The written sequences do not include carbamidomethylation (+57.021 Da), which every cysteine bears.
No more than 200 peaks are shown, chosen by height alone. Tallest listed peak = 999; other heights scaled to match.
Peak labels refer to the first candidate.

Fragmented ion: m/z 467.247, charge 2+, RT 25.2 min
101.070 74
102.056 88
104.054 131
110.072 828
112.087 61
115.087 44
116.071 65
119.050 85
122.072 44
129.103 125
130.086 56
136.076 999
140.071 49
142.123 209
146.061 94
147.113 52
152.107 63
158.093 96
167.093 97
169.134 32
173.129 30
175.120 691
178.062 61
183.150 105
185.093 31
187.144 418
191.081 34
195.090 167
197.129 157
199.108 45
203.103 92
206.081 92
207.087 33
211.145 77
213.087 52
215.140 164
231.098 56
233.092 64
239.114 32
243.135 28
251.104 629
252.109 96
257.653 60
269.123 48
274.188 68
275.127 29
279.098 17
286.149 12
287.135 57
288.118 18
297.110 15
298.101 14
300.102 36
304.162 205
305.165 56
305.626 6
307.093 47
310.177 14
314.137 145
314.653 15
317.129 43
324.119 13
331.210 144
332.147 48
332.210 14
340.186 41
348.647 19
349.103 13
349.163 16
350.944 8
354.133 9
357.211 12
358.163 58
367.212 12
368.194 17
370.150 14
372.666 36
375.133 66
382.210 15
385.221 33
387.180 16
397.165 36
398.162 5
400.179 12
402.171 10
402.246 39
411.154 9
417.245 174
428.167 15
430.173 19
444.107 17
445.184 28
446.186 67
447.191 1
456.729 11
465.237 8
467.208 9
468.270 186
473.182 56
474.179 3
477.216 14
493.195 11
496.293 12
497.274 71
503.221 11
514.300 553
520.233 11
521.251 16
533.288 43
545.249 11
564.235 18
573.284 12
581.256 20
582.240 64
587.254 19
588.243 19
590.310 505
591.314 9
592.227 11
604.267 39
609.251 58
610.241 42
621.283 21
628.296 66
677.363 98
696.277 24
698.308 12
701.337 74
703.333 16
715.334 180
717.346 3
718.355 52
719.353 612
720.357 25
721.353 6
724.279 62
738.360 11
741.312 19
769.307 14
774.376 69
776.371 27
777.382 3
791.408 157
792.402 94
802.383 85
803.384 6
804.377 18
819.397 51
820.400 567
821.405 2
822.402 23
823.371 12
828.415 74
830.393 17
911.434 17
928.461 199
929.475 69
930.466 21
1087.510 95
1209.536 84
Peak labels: y1 175.120, y2 274.188, y3 402.246, y4 533.288, y5 590.310, y6 719.353, y7 820.400, b2 215.140, y1-NH3 158.093, y3-NH3 385.221, y5-NH3 573.284, y6-H2O 701.337, y7-H2O 802.383, b2-H2O 197.129, a2 187.144, internal TEG 288.118, internal GMQ 317.129, imm(Q) 101.070, imm(E) 102.056, imm(M) 104.054, imm(R-NH3) 112.087, y5 iso1 591.314, y6 iso1 720.357, y7-H2O iso1 803.384, y7 iso1 821.405
Possible identities:
1. ITEGMQVR (0.99)
Chemical formula: C38H68N12O13S; Cleavages seen: 7 of 7; Protein match: HTH OST-type domain-containing protein (HMPREF9195_00190, A0AA87NU28); Position in protein: 290-297
Likely co-fragmented peptide: DYGHHNYPLER (3+), giving b2 279.098, y2 304.162, y3 417.245, b4 473.182, y4 514.300, b5 610.241, y5 677.363, b6 724.279, y6 791.408, y7 928.461

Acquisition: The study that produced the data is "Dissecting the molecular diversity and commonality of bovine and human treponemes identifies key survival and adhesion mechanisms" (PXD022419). The protein sample was treated with trypsin for digestion. Mass spectrometer used: Q Exactive.